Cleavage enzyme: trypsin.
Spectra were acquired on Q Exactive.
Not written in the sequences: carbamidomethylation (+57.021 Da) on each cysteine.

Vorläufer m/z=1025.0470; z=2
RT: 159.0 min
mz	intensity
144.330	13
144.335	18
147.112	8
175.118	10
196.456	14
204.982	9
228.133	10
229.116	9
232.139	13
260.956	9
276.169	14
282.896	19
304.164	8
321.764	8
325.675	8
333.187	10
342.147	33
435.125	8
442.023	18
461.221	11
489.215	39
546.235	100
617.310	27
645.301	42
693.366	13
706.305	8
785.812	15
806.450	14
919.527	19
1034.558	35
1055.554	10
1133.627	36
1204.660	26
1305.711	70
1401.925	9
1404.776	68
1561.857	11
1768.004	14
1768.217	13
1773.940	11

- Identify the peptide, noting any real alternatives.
  [-17.0265]-QMVFGVVTAVDLLNFVTGR
Probability: 0.99
Other possibilities: none found

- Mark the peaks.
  {"y1": 175.118, "y2": 232.139, "y3": 333.187, "y6": 693.366, "y7": 806.450, "y8": 919.527, "y9": 1034.558, "y10": 1133.627, "y11": 1204.660, "y12": 1305.711, "y13": 1404.776, "b3": 342.147, "b4": 489.215, "b5": 546.235, "b6": 645.301, "a4": 461.221, "a6": 617.310, "LN internal": 228.133, "DL internal": 229.116, "VFG internal": 304.164}